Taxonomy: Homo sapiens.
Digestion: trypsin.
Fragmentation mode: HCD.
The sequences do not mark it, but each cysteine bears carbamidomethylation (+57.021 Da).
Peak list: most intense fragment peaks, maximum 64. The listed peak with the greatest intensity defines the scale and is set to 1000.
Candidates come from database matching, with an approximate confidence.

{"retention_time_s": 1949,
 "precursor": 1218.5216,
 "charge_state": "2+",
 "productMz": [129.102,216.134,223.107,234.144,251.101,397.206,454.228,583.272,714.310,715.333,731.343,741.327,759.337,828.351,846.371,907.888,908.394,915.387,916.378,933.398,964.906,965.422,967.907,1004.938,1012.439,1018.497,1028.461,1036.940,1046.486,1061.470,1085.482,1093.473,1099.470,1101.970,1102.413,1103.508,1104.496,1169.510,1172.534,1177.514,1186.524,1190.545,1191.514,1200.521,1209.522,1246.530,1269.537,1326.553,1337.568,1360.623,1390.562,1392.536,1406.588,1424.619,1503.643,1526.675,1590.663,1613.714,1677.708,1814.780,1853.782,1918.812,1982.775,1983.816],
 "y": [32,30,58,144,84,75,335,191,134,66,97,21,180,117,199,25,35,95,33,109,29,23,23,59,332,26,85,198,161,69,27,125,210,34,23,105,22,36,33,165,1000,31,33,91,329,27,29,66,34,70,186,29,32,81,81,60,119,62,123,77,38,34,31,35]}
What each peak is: y2+ +SK 234.144; y3+ +Y 397.206; y4+ +G 454.228; y5+ +E 583.272; y6+ +M 714.310; y7+ +N 828.351; y8+ +S 915.387; y9+ +P 1012.439; y10+ +S 1099.470; y13+ +GSM(+15.99) 1390.562; y14+ +L 1503.643; y15+ +S 1590.663; y16+ +S 1677.708; y17+ +H 1814.780; y17++ 907.888; y18++ +N 964.906; y20++ +GS 1036.940; y21++ +I 1093.473; b2+ +SY 251.101; b7+ 759.337; b8+ +S 846.371; b9+ +S 933.398; b10+ +L 1046.486; b11+ +G 1103.508; b12+ +S 1190.545; b13+ +M(+15.99) 1337.568; b14+ +S 1424.619; b18+ 1853.782; b21++ +EGY 1101.970; y1-H2O+ 129.102; y2-H2O+ 216.134; y12-CH4SO+ 1269.537; y13-CH4SO+ 1326.553; y15-CH4SO+ 1526.675; y16-CH4SO+ 1613.714; y20-CH4SO++ 1004.938; y21-CH4SO++ 1061.470; b7-H2O+ 741.327; b9-NH3+ 916.378; b10-H2O+ 1028.461; b11-H2O+ 1085.482; b12-H2O+ 1172.534; b14-H2O+ 1406.588; b19-CH4SO+ 1918.812; a2+ 223.107; a7+ 731.343; a10+ 1018.497; prec-CH4SO++ 1186.524; prec-H2O++ 1209.522; y17++ isotope 908.394
Assignment: SYIGSNHSSLGSM(+15.99)SPSNMEGYSK (confident)
PTMs: oxidation on M13
Molecular formula: C100H154N28O39S2
Calculated monoisotopic mass: 2435.0369 Da
Mass error: -3.4 ppm
Intensity explained: 90%
Bond coverage: 19 of 22
Source protein: Coxsackievirus and adenovirus receptor (CXADR, P78310)